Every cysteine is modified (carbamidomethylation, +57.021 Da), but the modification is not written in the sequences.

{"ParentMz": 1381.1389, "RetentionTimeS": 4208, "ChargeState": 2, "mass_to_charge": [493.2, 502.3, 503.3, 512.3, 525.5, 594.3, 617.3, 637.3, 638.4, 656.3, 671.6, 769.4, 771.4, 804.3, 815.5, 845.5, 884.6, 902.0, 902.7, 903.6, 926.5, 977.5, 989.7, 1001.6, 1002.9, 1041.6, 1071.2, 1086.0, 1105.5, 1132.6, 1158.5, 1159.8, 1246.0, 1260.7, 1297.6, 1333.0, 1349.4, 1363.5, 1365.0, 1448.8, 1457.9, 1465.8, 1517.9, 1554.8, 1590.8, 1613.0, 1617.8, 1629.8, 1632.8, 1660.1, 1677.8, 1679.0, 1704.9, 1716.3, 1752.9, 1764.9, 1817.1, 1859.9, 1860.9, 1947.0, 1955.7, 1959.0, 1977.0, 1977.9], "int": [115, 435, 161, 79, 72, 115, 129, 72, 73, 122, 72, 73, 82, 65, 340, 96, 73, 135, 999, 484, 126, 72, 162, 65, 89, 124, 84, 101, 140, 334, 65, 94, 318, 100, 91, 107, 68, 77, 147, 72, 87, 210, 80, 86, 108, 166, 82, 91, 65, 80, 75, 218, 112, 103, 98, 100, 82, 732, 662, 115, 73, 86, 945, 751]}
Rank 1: ELWNLEPDSPDGYIMVSPTDPETR
Certainty: 0.99
Mods: none; Theoretical neutral mass: 2760.2589 Da; Precursor mass error: +1.6 ppm; Share of listed intensity explained: 65%
Matched peaks:
  502.3 y4
  617.3 y5
  815.5 y7
  902.7 y8
  1001.6 y9
  1132.6 y10
  1246.0 y11
  1465.8 y13
  1677.8 y15
  1764.9 y16
  1977.0 y18
  656.3 b5
  1629.8 b14
  1859.9 b16
  1947.0 b17
  884.6 y8-H2O
  1448.8 y13-NH3
  1959.0 y18-H2O
  525.5 b4-H2O
  638.4 b5-H2O
  503.3 y4 iso1
  903.6 y8 iso1
  1860.9 b16 iso1
  1977.9 y18 iso1

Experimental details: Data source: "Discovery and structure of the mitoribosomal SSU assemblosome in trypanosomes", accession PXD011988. The sample analysed here came from Trypanosoma brucei brucei TREU927. The sample: strain: TREU927; material: affinity-purified mitoribosomal small subunit assembly intermediate. Digestion: trypsin. Measured on LTQ Orbitrap Elite. MS2 resolution: low (0.5 m/z tolerance).